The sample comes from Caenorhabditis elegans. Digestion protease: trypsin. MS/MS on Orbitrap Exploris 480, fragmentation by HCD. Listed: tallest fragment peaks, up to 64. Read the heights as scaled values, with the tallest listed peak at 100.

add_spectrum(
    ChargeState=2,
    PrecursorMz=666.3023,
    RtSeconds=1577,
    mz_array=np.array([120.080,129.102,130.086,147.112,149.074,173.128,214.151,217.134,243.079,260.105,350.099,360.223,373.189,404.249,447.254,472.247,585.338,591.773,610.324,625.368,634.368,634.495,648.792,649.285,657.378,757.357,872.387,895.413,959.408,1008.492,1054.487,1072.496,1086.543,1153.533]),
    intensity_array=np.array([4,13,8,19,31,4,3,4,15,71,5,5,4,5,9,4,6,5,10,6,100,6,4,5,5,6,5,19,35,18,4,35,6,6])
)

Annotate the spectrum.
147.112 -> y1; 360.223 -> y3; 447.254 -> y4; 610.324 -> y5; 757.357 -> y6; 872.387 -> y7; 959.408 -> y8; 1072.496 -> y9; 260.105 -> b2; 373.189 -> b3; 129.102 -> y1-H2O; 130.086 -> y1-NH3; 895.413 -> y8-CH4SO; 1008.492 -> y9-CH4SO; 1054.487 -> y9-H2O; 591.773 -> y10-H2O^2+; 243.079 -> b2-NH3; 350.099 -> internal SDM(+15.99)

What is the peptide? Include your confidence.
MQISDM(+15.99)YSNVK (prob. 0.99)

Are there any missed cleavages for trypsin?
Zero.